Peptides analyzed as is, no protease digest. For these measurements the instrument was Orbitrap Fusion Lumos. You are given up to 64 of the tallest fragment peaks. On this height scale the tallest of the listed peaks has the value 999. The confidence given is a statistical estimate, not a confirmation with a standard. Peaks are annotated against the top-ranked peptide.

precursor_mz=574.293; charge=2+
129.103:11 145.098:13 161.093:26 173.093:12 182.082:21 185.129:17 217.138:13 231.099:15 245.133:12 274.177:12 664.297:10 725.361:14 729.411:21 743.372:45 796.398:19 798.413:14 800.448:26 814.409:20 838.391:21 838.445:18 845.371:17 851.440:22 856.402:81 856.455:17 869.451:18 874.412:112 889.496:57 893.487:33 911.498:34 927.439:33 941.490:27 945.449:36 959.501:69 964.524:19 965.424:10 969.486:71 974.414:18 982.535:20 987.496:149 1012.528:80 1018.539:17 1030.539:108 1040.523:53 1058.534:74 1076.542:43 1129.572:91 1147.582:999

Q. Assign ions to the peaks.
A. 1147.582 parent | 987.496 b8 | 874.412 b7 | 1030.539 a9 | 856.402 b7-H2O | 1058.534 b9 | 969.486 b8-H2O | 959.501 a8 | 889.496 y8 | 1040.523 b9-H2O | 743.372 b6 | 800.448 y7-H2O | 161.093 y2 | 1018.539 y9 | 231.099 a2 | 725.361 b6-H2O | 274.177 y3

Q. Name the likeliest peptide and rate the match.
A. EEAREKMLAA, probability 0.99

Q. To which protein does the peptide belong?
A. Large neutral amino acids transporter small subunit 1 (SLC7A5, Q01650), residues 20 to 29.

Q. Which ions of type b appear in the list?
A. b6, b7, b8 and b9.